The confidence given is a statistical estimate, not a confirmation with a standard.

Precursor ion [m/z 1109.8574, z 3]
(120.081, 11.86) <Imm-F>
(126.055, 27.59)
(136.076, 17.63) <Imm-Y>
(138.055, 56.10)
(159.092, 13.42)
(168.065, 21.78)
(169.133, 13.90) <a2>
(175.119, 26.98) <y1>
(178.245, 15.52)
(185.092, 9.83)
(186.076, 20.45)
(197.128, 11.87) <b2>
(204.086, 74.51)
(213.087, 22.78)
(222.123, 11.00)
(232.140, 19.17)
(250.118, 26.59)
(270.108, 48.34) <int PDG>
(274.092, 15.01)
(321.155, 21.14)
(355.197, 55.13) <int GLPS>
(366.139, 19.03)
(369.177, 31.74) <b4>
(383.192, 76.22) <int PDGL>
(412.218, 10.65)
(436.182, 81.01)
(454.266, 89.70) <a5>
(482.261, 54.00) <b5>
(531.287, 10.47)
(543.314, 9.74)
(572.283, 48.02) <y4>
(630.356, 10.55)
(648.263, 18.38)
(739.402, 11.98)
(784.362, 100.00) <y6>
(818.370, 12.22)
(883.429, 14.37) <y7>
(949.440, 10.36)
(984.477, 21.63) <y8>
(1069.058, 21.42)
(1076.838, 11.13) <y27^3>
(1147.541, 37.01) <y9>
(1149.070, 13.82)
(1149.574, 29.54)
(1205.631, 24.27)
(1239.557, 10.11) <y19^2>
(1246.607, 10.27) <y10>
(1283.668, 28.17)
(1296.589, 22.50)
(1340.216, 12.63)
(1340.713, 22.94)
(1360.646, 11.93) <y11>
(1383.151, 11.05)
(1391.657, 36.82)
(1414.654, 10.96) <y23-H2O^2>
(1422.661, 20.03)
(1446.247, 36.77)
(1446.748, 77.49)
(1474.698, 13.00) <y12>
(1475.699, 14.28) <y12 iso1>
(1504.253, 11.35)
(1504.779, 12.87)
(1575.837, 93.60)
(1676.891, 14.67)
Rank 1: VPDGLPSALEQLYM[Oxidation]EH[Carbamidomethyl]NNVYTVPDSYFR, outside chance

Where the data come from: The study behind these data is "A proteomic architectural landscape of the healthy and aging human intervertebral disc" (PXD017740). Origin (species): Homo sapiens. Experimental condition: material: intervertebral disc; extract: 4M guanidine hydrochloride extract, tryptic peptides; fraction: high pH reversed-phase fraction 2. Proteins were subjected to digestion with trypsin. MS/MS on Orbitrap Fusion Lumos, fragmentation by HCD.